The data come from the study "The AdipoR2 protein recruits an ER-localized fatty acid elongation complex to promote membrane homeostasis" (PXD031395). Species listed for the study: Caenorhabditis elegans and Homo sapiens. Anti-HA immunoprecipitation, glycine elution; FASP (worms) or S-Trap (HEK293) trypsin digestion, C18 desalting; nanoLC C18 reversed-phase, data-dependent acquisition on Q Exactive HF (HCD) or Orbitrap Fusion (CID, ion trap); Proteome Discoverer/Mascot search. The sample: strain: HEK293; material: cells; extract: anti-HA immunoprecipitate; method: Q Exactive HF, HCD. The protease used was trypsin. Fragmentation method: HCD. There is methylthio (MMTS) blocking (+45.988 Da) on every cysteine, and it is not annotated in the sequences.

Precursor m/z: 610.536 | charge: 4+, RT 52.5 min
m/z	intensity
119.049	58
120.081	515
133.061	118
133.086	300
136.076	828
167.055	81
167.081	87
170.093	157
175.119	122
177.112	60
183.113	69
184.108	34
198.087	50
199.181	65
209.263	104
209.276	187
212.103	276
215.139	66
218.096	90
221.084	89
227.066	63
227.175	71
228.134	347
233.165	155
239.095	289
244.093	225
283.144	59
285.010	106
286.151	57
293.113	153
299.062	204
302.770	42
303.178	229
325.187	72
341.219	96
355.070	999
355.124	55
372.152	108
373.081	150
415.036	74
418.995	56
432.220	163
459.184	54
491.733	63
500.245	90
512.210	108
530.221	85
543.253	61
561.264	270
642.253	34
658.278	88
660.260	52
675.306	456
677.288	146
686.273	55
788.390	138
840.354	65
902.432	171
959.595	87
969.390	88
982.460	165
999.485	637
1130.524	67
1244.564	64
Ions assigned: y1 at 175.119, y2 at 303.178, y3 at 432.220, y4 at 561.264, y5 at 675.306, y6 at 788.390, y7 at 902.432, y8 at 999.485, y8^2+ at 500.245, y9 at 1130.524, y10 at 1244.564, b2 at 244.093, b3 at 372.152, b4 at 459.184, b5 at 530.221, b6 at 677.288, b7 at 840.354, b8 at 969.390, y2-NH3 at 286.151, y4-H2O at 543.253, y5-NH3 at 658.278, y8-NH3 at 982.460, y8-NH3^2+ at 491.733, b2-NH3 at 227.066, b3-NH3 at 355.124, b5-H2O at 512.210, b6-NH3 at 660.260, internal PN-CO at 184.108, internal IL-CO at 199.181, internal PN at 212.103, internal IL at 227.175, internal LN at 228.134, internal YE at 293.113, internal PNL at 325.187, internal ILN at 341.219, F immonium at 120.081, Y immonium at 136.076
Proposed sequence: DQQSAFYEILNMPNLNEEQR
Confidence: 0.99
Modified residues: none
Monoisotopic mass: 2438.1172 Da
Backbone bonds with an ion: 17 of 19
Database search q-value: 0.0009
Taxon: Staphylococcus aureus
Neutral mass: 2438.115 Da